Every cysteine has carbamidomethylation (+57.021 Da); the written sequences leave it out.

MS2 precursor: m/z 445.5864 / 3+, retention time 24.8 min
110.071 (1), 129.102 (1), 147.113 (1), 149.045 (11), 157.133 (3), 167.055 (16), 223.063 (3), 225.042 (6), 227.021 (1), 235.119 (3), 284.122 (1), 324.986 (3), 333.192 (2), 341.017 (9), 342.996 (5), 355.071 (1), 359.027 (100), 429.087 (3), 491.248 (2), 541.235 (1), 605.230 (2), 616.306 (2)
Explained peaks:
- 147.113: y1 +K
- 491.248: y5
- 129.102: y1-H2O
- 157.133: a2
- 110.071: imm(H)
Suggested sequence: ALPHVQVVTGGEK
ID confidence: 0.60
Close rivals: -
Measured neutral mass: 1333.737 Da

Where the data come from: Cleavage enzyme: trypsin. Mass spectrometer: Q Exactive. Fragmentation method: HCD.